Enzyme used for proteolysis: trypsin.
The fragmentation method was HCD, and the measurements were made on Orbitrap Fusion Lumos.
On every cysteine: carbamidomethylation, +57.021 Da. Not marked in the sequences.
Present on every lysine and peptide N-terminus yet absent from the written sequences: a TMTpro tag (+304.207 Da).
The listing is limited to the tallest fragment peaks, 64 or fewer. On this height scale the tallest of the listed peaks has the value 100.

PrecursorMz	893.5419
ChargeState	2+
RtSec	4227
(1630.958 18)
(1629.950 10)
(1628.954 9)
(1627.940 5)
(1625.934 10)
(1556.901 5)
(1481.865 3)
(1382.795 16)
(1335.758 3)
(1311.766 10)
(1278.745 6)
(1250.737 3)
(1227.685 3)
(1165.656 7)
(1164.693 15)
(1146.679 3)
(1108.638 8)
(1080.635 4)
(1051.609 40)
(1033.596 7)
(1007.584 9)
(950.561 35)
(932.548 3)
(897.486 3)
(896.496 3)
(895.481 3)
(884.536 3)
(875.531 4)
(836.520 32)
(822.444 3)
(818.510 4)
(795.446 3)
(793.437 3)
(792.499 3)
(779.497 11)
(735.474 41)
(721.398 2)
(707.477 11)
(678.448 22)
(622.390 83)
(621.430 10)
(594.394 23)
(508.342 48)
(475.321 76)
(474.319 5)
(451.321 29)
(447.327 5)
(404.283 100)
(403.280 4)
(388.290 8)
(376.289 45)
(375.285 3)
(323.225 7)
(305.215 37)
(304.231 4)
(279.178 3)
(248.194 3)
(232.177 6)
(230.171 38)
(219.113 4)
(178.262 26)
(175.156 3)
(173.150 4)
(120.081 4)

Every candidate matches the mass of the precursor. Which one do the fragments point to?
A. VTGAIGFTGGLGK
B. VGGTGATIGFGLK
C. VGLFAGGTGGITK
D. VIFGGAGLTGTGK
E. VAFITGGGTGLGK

E fits best. b and y ions matched: 14 for A, 6 for B, 7 for C, 6 for D and 20 for E.

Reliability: 0.99
Peaks accounted for:
b1	404.283
b3	622.390
b2	475.321
y2	508.342
a1	376.289
b4	735.474
y9	1051.609
intact tag	305.215
b7	950.561
b5	836.520
y1	451.321
a3	594.394
y4	678.448
y12	1382.795
y10	1164.693
y5	779.497
a4	707.477
y3	621.430
y11	1311.766
b8	1007.584
b9	1108.638
b10	1165.656
y9-H2O	1033.596
b11	1278.745
a2	447.327
F immonium	120.081
b6-H2O	875.531
b5-H2O	818.510
a9	1080.635
int. AF	219.113
b7-H2O	932.548
a11	1250.737
b12	1335.758
y10-H2O	1146.679
prec-H2O++	884.536